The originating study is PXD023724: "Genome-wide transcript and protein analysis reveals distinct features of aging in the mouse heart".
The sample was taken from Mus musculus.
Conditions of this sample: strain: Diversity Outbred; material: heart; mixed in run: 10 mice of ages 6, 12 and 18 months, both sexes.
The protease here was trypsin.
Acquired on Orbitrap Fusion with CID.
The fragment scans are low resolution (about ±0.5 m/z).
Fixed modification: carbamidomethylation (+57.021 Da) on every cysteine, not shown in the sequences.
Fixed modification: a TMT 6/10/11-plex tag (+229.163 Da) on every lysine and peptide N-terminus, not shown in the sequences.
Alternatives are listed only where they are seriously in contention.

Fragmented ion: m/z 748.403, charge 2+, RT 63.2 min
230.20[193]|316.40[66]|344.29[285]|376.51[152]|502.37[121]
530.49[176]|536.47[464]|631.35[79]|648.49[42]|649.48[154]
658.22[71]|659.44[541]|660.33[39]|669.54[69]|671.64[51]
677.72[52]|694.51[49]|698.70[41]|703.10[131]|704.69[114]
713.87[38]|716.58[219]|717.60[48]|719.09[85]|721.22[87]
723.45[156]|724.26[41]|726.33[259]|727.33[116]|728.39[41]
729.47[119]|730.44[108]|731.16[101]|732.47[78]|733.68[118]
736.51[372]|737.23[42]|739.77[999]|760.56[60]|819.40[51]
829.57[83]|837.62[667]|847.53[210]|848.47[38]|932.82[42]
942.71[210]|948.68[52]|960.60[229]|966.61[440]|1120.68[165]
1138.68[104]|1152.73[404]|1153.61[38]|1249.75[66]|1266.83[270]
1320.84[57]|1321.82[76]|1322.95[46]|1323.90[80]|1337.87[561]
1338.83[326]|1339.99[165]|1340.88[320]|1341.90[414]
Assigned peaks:
* 376.51 = y_1 +K
* 536.47 = y_2 +C
* 649.48 = y_3 +I
* 736.51 = y_4 +S
* 837.62 = y_5 +T
* 966.61 = y_6 +E
* 1152.73 = y_7 +W
* 344.29 = b_1 +N
* 530.49 = b_2 +W
* 659.44 = b_3 +E
* 760.56 = b_4 +T
* 847.53 = b_5 +S
* 960.60 = b_6 +I
* 1120.68 = b_7 +C
* 948.68 = y_6-H2O
* 829.57 = b_5-H2O
* 316.40 = a_1
* 502.37 = a_2
* 631.35 = a_3
* 732.47 = a_4
* 739.77 = precursor-H2O(2+)
* 660.33 = b_3 isotope
* 848.47 = b_5 isotope
* 1153.61 = y_7 isotope
Rank 1: NWETSICK [very strong]
PTMs: only the fixed ones | Molecular formula: C60[13C]8H108N14[15N]2O19S | Theoretical neutral mass: 1494.7906 Da | Matched intensity: 53% | Backbone bonds with an ion: 7 of 7 | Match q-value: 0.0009 | Organism: Mus musculus | Measured neutral mass: 1494.791 Da